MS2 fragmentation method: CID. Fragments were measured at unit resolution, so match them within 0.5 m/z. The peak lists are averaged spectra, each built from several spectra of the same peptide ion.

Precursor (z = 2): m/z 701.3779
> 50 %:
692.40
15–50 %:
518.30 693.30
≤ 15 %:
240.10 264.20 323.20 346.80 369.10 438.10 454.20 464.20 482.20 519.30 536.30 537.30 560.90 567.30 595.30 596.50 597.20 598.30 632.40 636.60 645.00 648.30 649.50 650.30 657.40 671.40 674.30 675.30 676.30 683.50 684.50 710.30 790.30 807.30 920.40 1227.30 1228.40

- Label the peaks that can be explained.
  464.20 b5-18, 482.20 b5, 560.90 y9^2, 596.50 y10^2, 645.00 y11^2, 674.30 y5-18, 710.30 b7, 920.40 y7

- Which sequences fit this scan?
  LPAAEIDPTYRR [0.99]